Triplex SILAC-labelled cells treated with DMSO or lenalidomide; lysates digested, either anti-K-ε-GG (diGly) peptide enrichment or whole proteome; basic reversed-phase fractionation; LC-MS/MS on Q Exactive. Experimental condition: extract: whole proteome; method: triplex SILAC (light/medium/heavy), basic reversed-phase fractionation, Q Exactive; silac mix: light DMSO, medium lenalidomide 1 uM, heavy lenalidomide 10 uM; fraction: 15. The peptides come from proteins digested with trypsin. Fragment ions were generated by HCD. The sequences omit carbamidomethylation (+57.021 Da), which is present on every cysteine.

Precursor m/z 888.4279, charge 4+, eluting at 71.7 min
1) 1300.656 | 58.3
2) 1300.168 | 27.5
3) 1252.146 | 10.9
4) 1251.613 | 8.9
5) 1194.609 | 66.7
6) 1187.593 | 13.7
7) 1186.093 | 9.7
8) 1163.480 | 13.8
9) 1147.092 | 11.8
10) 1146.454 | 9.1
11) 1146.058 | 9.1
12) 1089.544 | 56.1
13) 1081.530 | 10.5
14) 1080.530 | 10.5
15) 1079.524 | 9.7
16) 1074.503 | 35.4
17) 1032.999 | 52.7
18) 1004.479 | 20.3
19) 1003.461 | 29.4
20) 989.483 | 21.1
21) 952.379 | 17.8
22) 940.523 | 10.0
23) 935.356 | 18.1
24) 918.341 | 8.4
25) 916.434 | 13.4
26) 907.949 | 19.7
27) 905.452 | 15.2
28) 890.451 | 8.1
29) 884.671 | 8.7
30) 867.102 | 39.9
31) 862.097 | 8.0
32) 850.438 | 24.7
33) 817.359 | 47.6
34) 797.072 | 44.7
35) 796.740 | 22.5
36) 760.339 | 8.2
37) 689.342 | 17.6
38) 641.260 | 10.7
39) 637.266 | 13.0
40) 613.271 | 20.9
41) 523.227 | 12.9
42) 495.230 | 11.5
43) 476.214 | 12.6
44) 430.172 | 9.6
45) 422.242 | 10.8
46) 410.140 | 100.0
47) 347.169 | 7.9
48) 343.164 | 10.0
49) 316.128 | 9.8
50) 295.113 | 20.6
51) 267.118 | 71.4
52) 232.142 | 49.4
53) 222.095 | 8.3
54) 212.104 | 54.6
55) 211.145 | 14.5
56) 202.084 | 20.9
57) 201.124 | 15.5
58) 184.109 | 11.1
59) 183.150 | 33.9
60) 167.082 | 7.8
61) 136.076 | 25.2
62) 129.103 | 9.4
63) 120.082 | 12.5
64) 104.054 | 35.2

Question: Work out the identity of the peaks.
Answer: 104.054 is immonium M; 120.082 is immonium F; 136.076 is immonium Y; 183.150 is PI-28 internal; 184.109 is NP-28 internal; 201.124 is IS internal; 202.084 is NS internal; 211.145 is PI internal; 212.104 is NP internal; 232.142 is y2; 267.118 is a2; 295.113 is b2; 316.128 is NSN internal; 343.164 is DLN internal; 347.169 is y3; 410.140 is b3; 422.242 is PNPI internal; 430.172 is NSNN internal; 476.214 is y4; 495.230 is a4; 523.227 is b4; 613.271 is y5; 637.266 is b5; 760.339 is y6; 796.740 is y22^3; 797.072 is y22^3 iso1; 817.359 is y7; 850.438 is y16^2; 867.102 is y24^3; 907.949 is y17^2; 916.434 is y8; 935.356 is b8-17; 952.379 is b8; 989.483 is y18^2; 1003.461 is y9; 1032.999 is y19^2; 1074.503 is y10; 1080.530 is y20-18^2; 1089.544 is y20^2; 1146.058 is y21^2; 1146.454 is b10-17; 1163.480 is b10; 1186.093 is y22-17^2; 1187.593 is y11; 1194.609 is y22^2; 1251.613 is y23^2; 1300.168 is y24^2

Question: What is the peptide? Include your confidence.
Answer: MYDLNSNNPNPIISYDGVNKNIASVGFHEDGR
Match confidence: 99%

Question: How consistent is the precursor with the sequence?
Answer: Computed m/z 888.4219, giving +6.8 ppm error.